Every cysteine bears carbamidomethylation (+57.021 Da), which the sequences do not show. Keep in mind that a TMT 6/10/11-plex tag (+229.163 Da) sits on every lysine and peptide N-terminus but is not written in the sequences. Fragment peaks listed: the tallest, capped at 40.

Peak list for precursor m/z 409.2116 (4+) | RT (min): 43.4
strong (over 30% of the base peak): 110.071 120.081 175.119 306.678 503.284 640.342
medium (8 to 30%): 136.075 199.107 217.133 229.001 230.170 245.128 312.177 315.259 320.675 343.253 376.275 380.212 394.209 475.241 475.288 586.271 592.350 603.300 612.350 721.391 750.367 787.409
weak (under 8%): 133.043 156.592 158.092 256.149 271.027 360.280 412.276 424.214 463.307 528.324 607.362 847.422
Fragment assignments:
175.119 y1 +R
312.177 y2 +H
156.592 y2^2
475.241 y3 +Y
603.300 y4 +Q
750.367 y5 +F
847.422 y6 +P
424.214 y6^2
343.253 b1 +L
503.284 b2 +C
640.342 b3 +H
320.675 b3^2
787.409 b4 +F
394.209 b4^2
158.092 y1-NH3
586.271 y4-NH3
315.259 a1
475.288 a2
612.350 a3
217.133 internal FP-CO
245.128 internal FP
110.071 immonium H
120.081 immonium F
133.043 immonium C(cam)
136.075 immonium Y
230.170 cleaved tag
Peptide call: LCHFPFQYHR (prob. 0.99)
Chemical formula: C74[13C]4H109N20[15N]O16S | Calculated mass: 1632.8186 Da | Error: -0.8 ppm | Intensity explained: 80% | Observed mass: 1632.817 Da | Stretches of unproven order: none

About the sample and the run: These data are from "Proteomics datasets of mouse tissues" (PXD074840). This one is from Mus musculus. The sample: strain: C57BL/6N; sex: male and female mixed in TMT set. The sample was digested using trypsin. Instrument: Orbitrap Exploris 240; fragmentation: HCD.